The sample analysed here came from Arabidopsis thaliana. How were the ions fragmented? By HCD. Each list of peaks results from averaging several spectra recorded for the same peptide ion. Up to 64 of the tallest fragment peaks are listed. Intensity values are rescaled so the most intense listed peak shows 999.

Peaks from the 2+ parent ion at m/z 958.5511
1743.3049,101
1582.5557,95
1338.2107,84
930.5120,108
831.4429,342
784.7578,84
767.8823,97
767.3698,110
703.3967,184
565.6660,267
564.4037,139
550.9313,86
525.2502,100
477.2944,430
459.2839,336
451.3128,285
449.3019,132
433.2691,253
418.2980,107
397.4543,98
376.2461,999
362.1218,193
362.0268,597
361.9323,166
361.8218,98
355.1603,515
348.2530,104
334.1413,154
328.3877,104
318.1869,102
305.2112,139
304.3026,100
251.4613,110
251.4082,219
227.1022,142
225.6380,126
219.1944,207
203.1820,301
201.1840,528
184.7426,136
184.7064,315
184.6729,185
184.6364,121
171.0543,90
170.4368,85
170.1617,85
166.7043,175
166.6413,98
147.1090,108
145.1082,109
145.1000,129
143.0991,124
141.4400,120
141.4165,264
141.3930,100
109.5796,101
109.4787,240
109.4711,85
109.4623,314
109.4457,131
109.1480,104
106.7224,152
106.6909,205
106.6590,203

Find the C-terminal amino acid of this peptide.
Lysine, symbol K.

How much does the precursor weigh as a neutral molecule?
Using (m/z − 1.00728) × 2, the mass is 1915.088 Da.

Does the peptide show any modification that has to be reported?
Yes; an iTRAQ 8-plex tag on the N-terminus and an iTRAQ 8-plex tag on K12.

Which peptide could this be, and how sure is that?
{"[iTRAQ8plex]-ATPEQVASYTLK[iTRAQ8plex]": 0.99}

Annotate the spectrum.
451.31 -> y1; 564.40 -> y2; 376.25 -> b1; 477.29 -> b2; 703.40 -> b4; 831.44 -> b5; 930.51 -> b6; 459.28 -> b2-18; 348.25 -> a1; 449.30 -> a2; 355.16 -> int. PEQ; 305.21 -> cleaved tag

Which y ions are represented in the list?
y1 and y2.

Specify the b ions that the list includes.
b1, b2, b4, b5 and b6.

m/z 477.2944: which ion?
The ion b2 accounts for m/z 477.2944: the first 2 residues (AT), charge 1+.